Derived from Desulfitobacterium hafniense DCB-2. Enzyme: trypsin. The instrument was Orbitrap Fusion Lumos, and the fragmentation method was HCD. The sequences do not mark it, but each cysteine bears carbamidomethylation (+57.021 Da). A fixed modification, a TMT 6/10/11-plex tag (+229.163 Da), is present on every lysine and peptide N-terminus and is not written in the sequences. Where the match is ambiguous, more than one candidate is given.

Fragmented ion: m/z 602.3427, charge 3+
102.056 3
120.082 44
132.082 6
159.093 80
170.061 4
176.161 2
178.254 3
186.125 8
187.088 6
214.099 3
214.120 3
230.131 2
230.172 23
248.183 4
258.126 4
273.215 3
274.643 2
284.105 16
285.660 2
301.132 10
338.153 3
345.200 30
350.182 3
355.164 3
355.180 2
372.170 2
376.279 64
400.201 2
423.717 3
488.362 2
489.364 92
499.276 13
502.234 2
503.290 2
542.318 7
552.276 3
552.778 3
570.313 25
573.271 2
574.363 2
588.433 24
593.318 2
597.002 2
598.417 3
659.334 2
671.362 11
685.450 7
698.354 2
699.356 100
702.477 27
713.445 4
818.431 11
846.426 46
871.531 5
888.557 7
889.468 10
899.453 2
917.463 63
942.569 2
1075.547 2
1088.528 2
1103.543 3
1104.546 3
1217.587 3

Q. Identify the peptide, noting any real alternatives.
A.
1. DPGAEFAWNVLK | confident, 99%

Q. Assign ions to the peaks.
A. 102.056 imm. E; 120.082 imm. F; 159.093 imm. W; 186.125 int NV-CO; 214.120 int NV; 230.131 int AW-CO; 230.172 whole tag; 258.126 int AW; 301.132 int WN; 345.200 b1; 355.164 int PGAE; 372.170 int AWN; 376.279 y1; 400.201 int WNV; 489.364 y2; 499.276 b3; 502.234 int PGAEF; 542.318 a4; 570.313 b4; 573.271 int PGAEFA; 588.433 y3; 671.362 a5; 685.450 y4-NH3; 699.356 b5; 702.477 y4; 818.431 a6; 846.426 b6; 871.531 y5-NH3; 888.557 y5; 889.468 a7; 899.453 b7-H2O; 917.463 b7; 942.569 y6-NH3; 1075.547 a8; 1103.543 b8; 1104.546 b8 M+1; 1217.587 b9